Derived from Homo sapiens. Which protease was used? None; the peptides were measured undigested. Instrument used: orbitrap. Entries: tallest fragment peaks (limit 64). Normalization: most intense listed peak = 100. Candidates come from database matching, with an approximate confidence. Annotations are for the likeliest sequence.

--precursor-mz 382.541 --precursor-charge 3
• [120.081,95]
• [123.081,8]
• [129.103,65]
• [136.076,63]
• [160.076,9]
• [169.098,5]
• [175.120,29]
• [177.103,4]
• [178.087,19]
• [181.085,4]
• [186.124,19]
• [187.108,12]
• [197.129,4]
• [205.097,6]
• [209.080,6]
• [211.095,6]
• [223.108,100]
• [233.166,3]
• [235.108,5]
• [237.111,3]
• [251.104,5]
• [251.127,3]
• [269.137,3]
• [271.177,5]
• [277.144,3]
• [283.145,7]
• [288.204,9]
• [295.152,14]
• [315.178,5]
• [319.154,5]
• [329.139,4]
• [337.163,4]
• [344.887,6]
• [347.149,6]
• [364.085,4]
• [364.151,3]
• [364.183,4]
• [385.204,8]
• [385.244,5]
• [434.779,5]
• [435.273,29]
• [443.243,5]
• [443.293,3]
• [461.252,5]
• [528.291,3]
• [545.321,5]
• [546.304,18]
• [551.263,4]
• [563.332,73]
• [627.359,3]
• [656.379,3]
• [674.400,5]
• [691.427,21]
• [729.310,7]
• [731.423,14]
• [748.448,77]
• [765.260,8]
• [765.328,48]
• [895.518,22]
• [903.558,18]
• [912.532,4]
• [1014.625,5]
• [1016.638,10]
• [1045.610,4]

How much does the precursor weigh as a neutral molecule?
1144.601 Da, found by subtracting 1.00728 from the m/z and multiplying the difference by 3.

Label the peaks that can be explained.
imm(F) (120.081), imm(Y) (136.076), y1 (175.120), internal FG-CO (177.103), internal GK (186.124), internal FG (205.097), a2 (223.108), b2 (251.104), y2-NH3 (271.177), b5-H2O²⁺ (283.145), y2 (288.204), y3 (435.273), internal FGKQ (461.252), y4-H2O (545.321), y4-NH3 (546.304), y4 (563.332), y5-NH3 (674.400), y5 (691.427), y6-NH3 (731.423), y6 (748.448), y7 (895.518)

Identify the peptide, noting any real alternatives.
SYFGKQFLR
Reliability: confident, 99%
Runners-up: none close

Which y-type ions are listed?
y1, y2, y3, y4, y5, y6 and y7.

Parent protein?
Golgi apparatus membrane protein TVP23 homolog B (TVP23B, Q9NYZ1), residues 188 to 196.

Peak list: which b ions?
b2.

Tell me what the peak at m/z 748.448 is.
At m/z 748.448: y6, corresponding to the last 6 residues (GKQFLR), charge 1+.